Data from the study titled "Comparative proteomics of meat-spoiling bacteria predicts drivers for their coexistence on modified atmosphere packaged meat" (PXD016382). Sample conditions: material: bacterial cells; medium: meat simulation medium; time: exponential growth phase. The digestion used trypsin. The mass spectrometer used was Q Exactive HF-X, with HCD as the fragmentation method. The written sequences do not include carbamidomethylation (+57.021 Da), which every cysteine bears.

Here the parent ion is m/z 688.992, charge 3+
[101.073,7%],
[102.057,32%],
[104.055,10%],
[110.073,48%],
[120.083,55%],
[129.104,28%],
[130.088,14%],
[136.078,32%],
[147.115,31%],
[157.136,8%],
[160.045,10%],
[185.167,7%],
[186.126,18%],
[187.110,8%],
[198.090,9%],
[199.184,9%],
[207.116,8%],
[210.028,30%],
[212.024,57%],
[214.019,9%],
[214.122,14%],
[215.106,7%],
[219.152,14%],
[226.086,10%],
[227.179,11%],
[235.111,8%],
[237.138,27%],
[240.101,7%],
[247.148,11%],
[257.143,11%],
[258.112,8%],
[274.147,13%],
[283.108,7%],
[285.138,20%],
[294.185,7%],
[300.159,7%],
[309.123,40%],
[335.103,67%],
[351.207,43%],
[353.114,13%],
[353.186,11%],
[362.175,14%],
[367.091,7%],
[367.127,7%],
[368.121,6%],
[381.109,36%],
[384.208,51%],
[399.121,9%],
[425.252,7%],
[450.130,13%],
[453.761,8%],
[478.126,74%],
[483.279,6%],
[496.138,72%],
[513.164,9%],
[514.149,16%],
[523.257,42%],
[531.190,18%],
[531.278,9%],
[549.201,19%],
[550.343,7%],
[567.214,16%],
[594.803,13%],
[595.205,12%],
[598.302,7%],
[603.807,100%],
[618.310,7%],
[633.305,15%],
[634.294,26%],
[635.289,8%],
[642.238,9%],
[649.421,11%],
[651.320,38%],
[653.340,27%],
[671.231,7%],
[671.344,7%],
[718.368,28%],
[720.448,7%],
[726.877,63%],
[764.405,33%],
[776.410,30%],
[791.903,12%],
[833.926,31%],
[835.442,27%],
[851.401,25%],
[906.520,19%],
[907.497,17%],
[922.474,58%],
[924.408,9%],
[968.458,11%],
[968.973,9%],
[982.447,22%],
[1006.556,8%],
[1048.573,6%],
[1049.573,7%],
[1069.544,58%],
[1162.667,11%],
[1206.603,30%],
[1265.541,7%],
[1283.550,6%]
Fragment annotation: Q immonium (101.073), a1 (102.057), H immonium (110.073), F immonium (120.083), y1-H2O (129.104), y1-NH3 (130.088), y1 (147.115), int DV-CO (187.110), int FS-CO (207.116), int DV (215.106), int VF-CO (219.152), int FS (235.111), int VH (237.138), int VF (247.148), int HF-CO (257.143), int HF (285.138), y2 (294.185), y3 (351.207), int DVF (362.175), b4-H2O (381.109), int FVH (384.208), b4 (399.121), int VFVH (483.279), b5-H2O (496.138), b5 (514.149), y5 (523.257), int FVHF (531.278), y11-H2O++ (594.803), b6-H2O (595.205), y11++ (603.807), y6-H2O (633.305), y6-NH3 (634.294), y6 (651.320), y12++ (653.340), y13-NH3++ (718.368), y13++ (726.877), y7 (764.405), y14++ (776.410), y15++ (833.926), y8 (835.442), y9 (922.474), y18++ (968.458), y10 (1069.544), y11 (1206.603), b12-H2O (1283.550)
First choice: EN(-17.03)GDDVFVHFSAIQGDGFK
P(correct): 45%
Competing matches: other [55%]